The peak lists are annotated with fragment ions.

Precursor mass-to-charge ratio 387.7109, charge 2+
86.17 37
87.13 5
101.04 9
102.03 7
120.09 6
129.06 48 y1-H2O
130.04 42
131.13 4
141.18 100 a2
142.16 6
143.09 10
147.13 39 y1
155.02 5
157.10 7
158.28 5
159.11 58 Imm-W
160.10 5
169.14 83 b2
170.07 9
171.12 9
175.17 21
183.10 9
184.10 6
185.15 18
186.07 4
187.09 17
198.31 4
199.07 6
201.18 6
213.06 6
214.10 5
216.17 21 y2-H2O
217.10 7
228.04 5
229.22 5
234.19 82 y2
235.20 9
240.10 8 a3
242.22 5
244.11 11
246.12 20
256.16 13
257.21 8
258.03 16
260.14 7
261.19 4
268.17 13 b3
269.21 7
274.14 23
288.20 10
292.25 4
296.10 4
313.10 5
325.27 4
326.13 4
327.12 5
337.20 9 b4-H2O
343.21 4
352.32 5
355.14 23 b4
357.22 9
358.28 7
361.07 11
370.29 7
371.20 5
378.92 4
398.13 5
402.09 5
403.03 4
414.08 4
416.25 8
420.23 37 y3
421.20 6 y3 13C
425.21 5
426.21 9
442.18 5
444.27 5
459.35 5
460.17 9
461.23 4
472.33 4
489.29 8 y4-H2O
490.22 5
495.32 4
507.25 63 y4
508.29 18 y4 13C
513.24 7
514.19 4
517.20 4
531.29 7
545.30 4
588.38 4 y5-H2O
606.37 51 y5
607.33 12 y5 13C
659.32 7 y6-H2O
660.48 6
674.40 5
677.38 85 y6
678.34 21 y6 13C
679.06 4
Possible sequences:
1. PAVSWSK | 99%
Modified residues: none
Chemical formula: C36H55N9O10
Calculated monoisotopic mass: 773.4072 Da
Mass error: +0.1 ppm
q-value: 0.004
Source protein: Obscurin (OBSCN, Q5VST9)
Position in protein: 139-145
Order taken from the database: none

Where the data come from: The origin of the sample is Homo sapiens. Conditions of this sample: material: skeletal muscle biopsy; clinical group: healthy (no neuromuscular disorder); extract: whole tissue protein lysate, tryptic digest. The sample was digested using trypsin. Fragmentation by HCD; spectra measured on Orbitrap Fusion Lumos. Low-resolution MS/MS; allow 0.5 m/z on fragment masses.